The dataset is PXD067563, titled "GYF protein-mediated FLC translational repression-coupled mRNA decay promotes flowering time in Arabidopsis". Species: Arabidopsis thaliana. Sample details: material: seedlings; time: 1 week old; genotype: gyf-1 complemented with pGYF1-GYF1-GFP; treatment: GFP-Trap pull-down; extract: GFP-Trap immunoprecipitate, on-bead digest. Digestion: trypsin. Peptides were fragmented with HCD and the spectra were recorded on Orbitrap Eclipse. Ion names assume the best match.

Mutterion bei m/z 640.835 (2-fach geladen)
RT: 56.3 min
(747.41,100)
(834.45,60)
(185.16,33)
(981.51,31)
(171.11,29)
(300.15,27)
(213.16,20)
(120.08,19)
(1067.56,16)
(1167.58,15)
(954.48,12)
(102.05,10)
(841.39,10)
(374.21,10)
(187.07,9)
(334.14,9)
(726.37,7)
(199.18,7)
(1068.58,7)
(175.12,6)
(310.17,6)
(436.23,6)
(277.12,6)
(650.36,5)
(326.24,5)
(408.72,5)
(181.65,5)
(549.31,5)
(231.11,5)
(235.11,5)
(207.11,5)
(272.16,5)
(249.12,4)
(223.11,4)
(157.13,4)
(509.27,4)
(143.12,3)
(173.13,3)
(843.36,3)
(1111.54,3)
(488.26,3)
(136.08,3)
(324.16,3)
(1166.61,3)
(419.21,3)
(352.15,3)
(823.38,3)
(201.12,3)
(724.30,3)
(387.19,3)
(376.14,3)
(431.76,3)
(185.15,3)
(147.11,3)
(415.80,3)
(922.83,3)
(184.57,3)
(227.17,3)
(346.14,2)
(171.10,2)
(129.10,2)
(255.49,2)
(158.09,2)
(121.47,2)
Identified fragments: 102.05 = immonium E | 120.08 = immonium F | 143.12 = a2 | 158.09 = y1-NH3 | 171.11 = b2 | 175.12 = y1 | 187.07 = int GE | 207.11 = int FS-CO | 235.11 = int FS | 249.12 = int EF-CO | 272.16 = a3 | 277.12 = int EF | 300.15 = b3 | 334.14 = int GEF | 374.21 = y6 2+ | 408.72 = y7-H2O 2+ | 436.23 = y3 | 549.31 = y4 | 650.36 = y5 | 747.41 = y6 | 834.45 = y7 | 981.51 = y8 | 1167.58 = y10
Sequence: LGEFSPTINFR (99%)
PTMs: none | Elemental formula: C59H89N15O17 | Organism: Arabidopsis thaliana | Order taken from the database: N9-F10